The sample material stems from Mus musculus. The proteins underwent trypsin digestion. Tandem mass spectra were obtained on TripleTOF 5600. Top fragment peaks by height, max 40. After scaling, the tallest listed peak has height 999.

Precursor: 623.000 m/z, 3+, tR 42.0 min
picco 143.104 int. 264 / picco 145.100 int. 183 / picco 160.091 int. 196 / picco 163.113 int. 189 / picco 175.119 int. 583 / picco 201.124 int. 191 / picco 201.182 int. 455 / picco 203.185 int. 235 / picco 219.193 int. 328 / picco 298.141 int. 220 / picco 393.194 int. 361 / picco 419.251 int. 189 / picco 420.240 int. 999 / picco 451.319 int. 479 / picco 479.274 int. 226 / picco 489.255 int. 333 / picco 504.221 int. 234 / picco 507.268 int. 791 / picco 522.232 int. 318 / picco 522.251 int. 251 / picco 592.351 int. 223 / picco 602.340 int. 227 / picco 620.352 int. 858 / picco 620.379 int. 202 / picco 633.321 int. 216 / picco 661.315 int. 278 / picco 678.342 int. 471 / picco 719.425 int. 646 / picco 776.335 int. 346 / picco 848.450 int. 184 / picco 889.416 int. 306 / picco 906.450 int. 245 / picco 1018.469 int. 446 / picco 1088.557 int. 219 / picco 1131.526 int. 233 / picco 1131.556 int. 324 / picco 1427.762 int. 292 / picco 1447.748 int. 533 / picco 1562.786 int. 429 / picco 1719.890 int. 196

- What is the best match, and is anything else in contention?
  (+304.21)-DSIVLELDREMSR
Estimated probability: 99%

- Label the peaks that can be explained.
  420.240 b1; 620.352 b3; 507.268 b2; 719.425 b4; 175.119 y1; 1447.748 y12; 678.342 y5; 1018.469 y8-NH3; 393.194 y3; 776.335 y6-NH3; 489.255 b2-H2O; 1131.556 y9-NH3; 522.232 y4; 889.416 y7-NH3; 661.315 y5-NH3; 906.450 y7; 504.221 y4-H2O; 602.340 b3-H2O; 479.274 a2; 592.351 a3; 201.124 int(SI)

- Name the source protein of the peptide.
  Coatomer subunit epsilon (Cope, O89079), residues 98 to 110.

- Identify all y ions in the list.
  y1, y3, y4, y5, y7 and y12.

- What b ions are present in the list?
  b1, b2, b3 and b4.

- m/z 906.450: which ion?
  At m/z 906.450: y7, corresponding to the last 7 residues (LDREMSR), charge 1+.